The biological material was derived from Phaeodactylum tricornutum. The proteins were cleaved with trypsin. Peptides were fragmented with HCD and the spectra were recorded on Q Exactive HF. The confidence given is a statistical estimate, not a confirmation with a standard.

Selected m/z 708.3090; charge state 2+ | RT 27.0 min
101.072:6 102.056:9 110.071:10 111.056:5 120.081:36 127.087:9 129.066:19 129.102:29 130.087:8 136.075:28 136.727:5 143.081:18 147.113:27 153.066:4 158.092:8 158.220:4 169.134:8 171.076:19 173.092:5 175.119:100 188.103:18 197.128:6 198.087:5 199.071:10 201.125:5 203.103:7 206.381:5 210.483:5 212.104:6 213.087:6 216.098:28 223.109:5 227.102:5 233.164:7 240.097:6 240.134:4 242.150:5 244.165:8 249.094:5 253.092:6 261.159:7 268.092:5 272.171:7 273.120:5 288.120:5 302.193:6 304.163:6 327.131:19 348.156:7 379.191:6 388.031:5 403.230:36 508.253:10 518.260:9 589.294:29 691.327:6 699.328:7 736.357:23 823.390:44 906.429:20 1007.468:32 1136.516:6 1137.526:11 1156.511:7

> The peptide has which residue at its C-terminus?
Residue: arginine (R).

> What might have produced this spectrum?
NTETM[Oxidation]SFADVER (secure)

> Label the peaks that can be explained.
102.056,imm E
120.081,imm F
158.092,y(1)-NH3
175.119,y(1)
188.103,a(2)
198.087,b(2)-H2O
199.071,b(2)-NH3
216.098,b(2)
304.163,y(2)
327.131,b(3)-H2O
403.230,y(3)
518.260,y(4)
589.294,y(5)
736.357,y(6)
823.390,y(7)
906.429,y(8)-CH4SO
1136.516,y(10)-CH4SO

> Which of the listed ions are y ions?
y1, y2, y3, y4, y5, y6 and y7.

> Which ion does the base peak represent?
The ion at m/z 175.119 is y(1), corresponding to the last residue (R), charge 1+.

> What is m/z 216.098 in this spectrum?
The peak at m/z 216.098 belongs to b(2), i.e. the first 2 residues (NT), charge 1+.

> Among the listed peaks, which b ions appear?
b2.